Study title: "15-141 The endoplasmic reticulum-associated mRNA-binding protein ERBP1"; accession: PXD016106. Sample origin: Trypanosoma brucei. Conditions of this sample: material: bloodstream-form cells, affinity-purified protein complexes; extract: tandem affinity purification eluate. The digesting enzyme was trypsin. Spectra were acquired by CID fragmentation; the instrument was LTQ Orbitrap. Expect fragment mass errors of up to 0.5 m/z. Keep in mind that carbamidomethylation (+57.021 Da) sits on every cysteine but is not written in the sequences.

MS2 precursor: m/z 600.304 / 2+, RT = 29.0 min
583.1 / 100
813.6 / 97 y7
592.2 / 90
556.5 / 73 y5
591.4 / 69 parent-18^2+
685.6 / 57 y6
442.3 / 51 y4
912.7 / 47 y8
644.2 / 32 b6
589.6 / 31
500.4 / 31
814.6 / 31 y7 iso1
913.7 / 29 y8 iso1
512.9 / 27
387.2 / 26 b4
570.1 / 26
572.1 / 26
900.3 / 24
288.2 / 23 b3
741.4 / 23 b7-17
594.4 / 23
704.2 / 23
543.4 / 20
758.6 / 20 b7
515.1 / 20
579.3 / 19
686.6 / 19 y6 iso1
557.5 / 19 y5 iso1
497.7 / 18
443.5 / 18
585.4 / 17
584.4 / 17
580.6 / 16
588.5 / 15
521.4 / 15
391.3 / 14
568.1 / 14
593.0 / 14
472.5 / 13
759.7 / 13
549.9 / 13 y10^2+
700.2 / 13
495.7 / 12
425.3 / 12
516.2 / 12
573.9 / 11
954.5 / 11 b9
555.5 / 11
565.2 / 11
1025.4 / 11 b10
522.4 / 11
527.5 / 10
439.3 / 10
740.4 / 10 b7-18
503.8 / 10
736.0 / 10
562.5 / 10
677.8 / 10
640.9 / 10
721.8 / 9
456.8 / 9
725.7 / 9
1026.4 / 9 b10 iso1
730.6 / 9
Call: TGEVQENPVAR
P(correct): 99%
Modifications: none
Calculated mass: 1198.5942 Da
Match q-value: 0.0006
From protein: Importin subunit alpha (Tb06.5F5.40, Q583S0)
Protein positions: 458-468
Species: Trypanosoma brucei
Order not shown by the fragments: G2-E3, P8-V9